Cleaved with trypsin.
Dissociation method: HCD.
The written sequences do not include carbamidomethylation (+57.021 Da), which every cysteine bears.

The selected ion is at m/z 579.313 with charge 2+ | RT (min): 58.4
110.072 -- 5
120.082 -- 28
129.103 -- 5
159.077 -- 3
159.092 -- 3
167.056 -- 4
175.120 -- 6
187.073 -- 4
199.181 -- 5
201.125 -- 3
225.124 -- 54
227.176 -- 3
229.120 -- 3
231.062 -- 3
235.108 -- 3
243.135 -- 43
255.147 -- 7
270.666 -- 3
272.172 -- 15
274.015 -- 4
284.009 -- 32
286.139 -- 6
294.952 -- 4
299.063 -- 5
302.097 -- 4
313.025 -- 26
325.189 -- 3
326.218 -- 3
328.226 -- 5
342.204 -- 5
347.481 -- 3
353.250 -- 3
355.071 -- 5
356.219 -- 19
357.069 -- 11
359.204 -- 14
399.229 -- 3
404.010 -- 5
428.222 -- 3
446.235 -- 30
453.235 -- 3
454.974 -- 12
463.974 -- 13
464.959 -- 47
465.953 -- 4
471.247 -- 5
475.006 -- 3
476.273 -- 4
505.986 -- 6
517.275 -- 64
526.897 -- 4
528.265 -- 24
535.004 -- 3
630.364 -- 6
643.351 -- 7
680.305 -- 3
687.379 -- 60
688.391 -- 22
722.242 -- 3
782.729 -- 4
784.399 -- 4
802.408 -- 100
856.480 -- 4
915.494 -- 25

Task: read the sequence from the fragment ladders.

The 2+ precursor at m/z 579.313 corresponds to a neutral mass of 1156.611 Da.

The y ions, taken from the C-terminus, build up from water plus a proton (19.018):
y1 175.120: +156.102 = R
y2 272.172: +97.052 = P
y3 359.204: +87.032 = S
y4 446.235: +87.031 = S
y5 517.275: +71.040 = A
y6 630.364: +113.089 = L/I
y7 687.379: +57.015 = G
y8 802.408: +115.029 = D
y9 915.494: +113.086 = L/I
Difference between MH+ and the last y ion: 242.12 = a gap that fits E + L/I, or K + N (order open)

The b-ion series, read from the N-terminus, with a start of 1.007 (one proton):
b2 243.135: +242.128 = a gap that fits E + L/I, or K + N (order open)
b3 356.219: +113.084 = L/I
b4 471.247: +115.028 = D
b5 528.265: +57.018 = G

Combined: <242.128>LDGLASSPR. These steps give only the mass of each gap. Any L could be I.

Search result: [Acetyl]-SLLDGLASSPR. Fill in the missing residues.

[Acetyl]-SL weighs 242.127, for the gap of 242.128.
Calculated mass 1156.609 Da; observed 1156.611 Da.

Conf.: 99%
Peak annotations: 802.41: y8, 517.28: y5, 687.38: y7, 225.12: b2-H2O, 243.14: b2, 446.24: y4, 915.49: y9, 528.27: b5, 356.22: b3, 272.17: y2, 359.20: y3, 255.15: y2-NH3, 630.36: y6, 286.14: int LDG, 175.12: y1, 328.23: a3, 199.18: int LL-CO, 342.20: int LLD, 471.25: b4, 784.40: y8-H2O, 428.22: y4-H2O, 453.24: b4-H2O, 229.12: int LD, 227.18: int LL, 201.13: int LD-CO, 159.08: int AS